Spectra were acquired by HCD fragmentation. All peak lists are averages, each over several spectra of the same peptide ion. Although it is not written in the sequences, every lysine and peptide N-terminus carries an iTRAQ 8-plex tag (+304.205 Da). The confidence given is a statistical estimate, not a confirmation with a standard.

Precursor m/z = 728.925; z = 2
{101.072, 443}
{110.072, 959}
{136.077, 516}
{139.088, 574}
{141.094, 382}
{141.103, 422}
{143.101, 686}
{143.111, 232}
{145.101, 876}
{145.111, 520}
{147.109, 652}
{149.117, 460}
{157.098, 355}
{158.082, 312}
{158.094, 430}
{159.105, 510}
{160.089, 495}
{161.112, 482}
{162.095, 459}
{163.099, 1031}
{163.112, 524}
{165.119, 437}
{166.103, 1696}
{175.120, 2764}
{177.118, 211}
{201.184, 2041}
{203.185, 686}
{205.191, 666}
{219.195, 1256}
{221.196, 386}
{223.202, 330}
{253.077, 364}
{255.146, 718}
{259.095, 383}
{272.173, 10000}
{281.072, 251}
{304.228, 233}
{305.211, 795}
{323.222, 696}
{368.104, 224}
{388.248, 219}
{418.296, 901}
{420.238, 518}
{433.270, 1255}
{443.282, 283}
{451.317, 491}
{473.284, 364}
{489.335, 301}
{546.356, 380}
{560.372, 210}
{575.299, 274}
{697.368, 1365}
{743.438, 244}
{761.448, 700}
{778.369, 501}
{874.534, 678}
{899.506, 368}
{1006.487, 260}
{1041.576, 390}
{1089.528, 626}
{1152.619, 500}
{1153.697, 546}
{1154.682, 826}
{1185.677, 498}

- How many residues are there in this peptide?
  The peptide has 10 residues.

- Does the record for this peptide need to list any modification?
  Negative.

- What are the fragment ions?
  immonium Q 101.072, y1-NH3 158.094, y1 175.120, y2-NH3 255.146, y2 272.173, intact tag 305.211, b1 433.270, b2 546.356, b4-H2O 743.438, b4 761.448, b5 874.534, b8 1185.677

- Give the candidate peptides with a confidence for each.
  - QLSQLPVDPR 99%

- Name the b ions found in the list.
  b1, b2, b4, b5 and b8.

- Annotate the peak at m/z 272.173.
  m/z 272.173 is identified as y2, representing the last 2 residues (PR), charge 1+.

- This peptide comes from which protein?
  ATP-dependent RNA helicase HrpA (hrpA, P43329), residues 492 to 501.